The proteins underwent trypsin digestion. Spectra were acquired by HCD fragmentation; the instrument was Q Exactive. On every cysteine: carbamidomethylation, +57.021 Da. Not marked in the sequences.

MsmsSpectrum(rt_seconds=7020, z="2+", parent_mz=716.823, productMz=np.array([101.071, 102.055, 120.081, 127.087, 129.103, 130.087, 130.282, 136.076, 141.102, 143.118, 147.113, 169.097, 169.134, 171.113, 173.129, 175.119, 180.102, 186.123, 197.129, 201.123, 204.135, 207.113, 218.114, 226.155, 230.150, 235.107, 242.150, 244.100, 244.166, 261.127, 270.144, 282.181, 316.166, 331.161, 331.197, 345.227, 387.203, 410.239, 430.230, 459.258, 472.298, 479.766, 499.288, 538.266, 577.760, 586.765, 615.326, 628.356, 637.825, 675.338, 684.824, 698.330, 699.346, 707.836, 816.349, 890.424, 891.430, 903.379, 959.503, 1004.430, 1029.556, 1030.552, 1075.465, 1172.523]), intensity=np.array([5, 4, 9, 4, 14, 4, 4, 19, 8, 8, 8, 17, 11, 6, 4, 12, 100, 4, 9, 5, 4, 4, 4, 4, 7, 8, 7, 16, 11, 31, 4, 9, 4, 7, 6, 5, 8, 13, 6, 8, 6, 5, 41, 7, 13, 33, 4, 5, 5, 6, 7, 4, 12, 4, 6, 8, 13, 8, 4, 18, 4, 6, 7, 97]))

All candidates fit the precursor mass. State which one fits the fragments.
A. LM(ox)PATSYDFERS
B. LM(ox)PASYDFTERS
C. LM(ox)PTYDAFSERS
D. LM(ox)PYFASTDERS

Best fit: A
The b and y ions that match come to 8 for A, 5 for B, 4 for C and 4 for D.

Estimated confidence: 99%
Ions assigned: 102.055 [imm(E)]; 120.081 [imm(F)]; 136.076 [imm(Y)]; 197.129 [b2-CH4SO]; 261.127 [b2]; 270.144 [PAT internal]; 538.266 [y4]; 577.760 [y10-H2O^2]; 586.765 [y10^2]; 684.824 [precursor-CH4SO^2]; 816.349 [y6]; 903.379 [y7]; 1004.430 [y8]; 1075.465 [y9]; 1172.523 [y10]